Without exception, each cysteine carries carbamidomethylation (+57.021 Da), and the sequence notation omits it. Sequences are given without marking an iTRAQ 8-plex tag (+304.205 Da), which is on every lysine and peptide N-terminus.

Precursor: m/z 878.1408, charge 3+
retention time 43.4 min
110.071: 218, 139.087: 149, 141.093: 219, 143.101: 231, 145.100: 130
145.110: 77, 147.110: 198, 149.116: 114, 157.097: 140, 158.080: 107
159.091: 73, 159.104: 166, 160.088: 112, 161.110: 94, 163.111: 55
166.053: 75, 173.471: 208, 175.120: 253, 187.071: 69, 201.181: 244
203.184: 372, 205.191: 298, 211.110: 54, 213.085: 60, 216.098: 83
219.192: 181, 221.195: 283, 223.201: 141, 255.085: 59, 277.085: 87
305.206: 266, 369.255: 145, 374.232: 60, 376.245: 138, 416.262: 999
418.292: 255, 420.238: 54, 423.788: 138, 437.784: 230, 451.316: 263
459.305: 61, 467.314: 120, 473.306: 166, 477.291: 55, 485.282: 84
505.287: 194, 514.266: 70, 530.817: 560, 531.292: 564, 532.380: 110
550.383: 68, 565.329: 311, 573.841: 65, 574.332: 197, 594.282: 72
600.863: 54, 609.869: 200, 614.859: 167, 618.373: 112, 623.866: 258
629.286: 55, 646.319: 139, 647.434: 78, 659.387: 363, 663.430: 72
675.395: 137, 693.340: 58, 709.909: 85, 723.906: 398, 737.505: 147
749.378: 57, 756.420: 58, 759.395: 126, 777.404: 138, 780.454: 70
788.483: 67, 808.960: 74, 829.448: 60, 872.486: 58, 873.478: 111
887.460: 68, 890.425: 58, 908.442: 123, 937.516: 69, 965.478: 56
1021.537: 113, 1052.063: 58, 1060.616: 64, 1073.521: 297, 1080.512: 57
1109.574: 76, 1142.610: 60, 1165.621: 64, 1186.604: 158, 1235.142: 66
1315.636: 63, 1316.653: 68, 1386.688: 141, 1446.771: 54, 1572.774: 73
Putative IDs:
#1 KHADSVAELGEQIDN[Deamidated]LQR 98%
Modifications: deamidation on N15 | Cleavages seen: 17 of 17 | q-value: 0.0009 | Precursor neutral mass: 2631.401 Da
Peak assignments: y1 (175.120), y3 (416.262), y4 (531.292), y5 (646.319), y6 (759.395), y7 (887.460), y9 (1073.521), y10 (1186.604), y11 (1315.636), y12 (1386.688), y14 (1572.774), b1 (737.505), b1 2+ (369.255), b2 2+ (437.784), b3 2+ (473.306), b4 (1060.616), b4 2+ (530.817), b5 2+ (574.332), b6 2+ (623.866), b7 2+ (659.387), b8 2+ (723.906), b9 2+ (780.454), b10 2+ (808.960), b11 2+ (873.478), b12 2+ (937.516), b16 2+ (1165.621), y4-NH3 (514.266), y5-NH3 (629.286), b5-H2O 2+ (565.329), b6-H2O 2+ (614.859), int. AD (187.071), imm(H) (110.071)

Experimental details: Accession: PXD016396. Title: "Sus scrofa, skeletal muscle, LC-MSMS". The origin of the sample is Sus scrofa domesticus. The sample: run type: fraction series; strain: Duroc x Landrace x Large White crossbred; material: longissimus dorsi skeletal muscle; multiplexed diets: control (1.31% lysine), lysine deficiency (0.83% lysine), lysine rescue, pooled reference; fraction: 8. The protease used was trypsin. Data were collected with HCD fragmentation on Orbitrap Fusion.